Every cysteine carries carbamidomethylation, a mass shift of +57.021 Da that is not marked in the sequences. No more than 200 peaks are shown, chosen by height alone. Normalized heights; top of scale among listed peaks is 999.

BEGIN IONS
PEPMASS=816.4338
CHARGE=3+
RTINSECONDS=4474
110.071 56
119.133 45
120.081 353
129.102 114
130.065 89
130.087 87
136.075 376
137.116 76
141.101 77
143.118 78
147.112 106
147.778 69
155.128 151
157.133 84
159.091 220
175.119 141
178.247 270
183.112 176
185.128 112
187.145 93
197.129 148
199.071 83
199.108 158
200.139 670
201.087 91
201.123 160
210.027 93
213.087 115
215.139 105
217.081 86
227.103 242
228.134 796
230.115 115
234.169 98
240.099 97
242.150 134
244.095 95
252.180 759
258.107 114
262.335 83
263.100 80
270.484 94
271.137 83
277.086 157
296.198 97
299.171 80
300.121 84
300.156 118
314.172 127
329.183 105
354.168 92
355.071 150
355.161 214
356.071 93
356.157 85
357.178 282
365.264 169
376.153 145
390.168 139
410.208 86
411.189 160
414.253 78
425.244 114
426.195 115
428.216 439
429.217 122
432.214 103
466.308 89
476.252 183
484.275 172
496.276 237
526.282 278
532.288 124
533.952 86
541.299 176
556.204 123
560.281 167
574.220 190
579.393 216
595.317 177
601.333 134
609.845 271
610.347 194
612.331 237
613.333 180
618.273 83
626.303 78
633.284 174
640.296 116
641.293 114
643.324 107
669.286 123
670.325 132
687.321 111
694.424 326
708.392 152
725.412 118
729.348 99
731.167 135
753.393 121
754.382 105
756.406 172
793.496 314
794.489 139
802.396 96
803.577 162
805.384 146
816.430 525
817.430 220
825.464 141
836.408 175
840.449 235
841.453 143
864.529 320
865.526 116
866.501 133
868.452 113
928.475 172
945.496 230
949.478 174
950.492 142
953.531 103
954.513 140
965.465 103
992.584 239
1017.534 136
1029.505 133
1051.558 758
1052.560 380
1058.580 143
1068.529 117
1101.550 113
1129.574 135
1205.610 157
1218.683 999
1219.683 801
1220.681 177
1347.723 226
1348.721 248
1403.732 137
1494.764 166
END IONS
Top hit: NLEALALDLM(ox)EPEQAVDLTLPK(+8) - secure, 99%
Matched intensity: 53% | Bond coverage: 19 of 21 | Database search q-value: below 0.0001
Matched peaks: 137.116 [y(1)-H2O+], 155.128 [y(1)+], 157.133 [internal AL-CO], 185.128 [internal AL], 187.145 [internal LT-CO], 197.129 [internal LT-H2O], 199.108 [internal EP-CO], 200.139 [a(2)+], 201.087 [internal EA], 215.139 [internal LT], 227.103 [internal EP], 228.134 [b(2)+], 230.115 [internal EQ-CO], 234.169 [y(2)-H2O+], 240.099 [internal EQ-H2O], 252.180 [y(2)+], 258.107 [internal EQ], 277.086 [internal M(ox)E], 299.171 [internal QAV], 300.156 [internal ALD], 314.172 [internal LEA], 329.183 [a(3)+], 355.161 [internal PEQ], 357.178 [b(3)+], 365.264 [y(3)+], 376.153 [internal DLM(ox)], 390.168 [internal LM(ox)E], 410.208 [b(4)-H2O+], 411.189 [b(4)-NH3+], 428.216 [b(4)+], 429.217 [b(4)+ isotope], 466.308 [y(4)+], 541.299 [b(5)+], 579.393 [y(5)+], 595.317 [b(6)-NH3+], 601.333 [y(11)-NH3++], 609.845 [y(11)++], 610.347 [y(11)++ isotope], 612.331 [b(6)+], 613.333 [b(6)+ isotope], 640.296 [internal PEQAVD], 694.424 [y(6)+], 708.392 [b(7)-NH3+], 725.412 [b(7)+], 793.496 [y(7)+], 816.430 [prec+++], 840.449 [b(8)+], 841.453 [b(8)+ isotope], 864.529 [y(8)+], 865.526 [y(8)+ isotope], 945.496 [y(17)-NH3++], 953.531 [b(9)+], 992.584 [y(9)+], 1218.683 [y(11)+], 1219.683 [y(11)+ isotope], 1220.681 [y(11)+ 2nd isotope], 1347.723 [y(12)+], 1348.721 [y(12)+ isotope], 1494.764 [y(13)+]

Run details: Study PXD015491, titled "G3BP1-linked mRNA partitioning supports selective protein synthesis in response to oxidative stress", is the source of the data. Biological source: Homo sapiens. Peptides were produced with trypsin as the protease. Fragmentation: HCD; instrument: Orbitrap Fusion Lumos.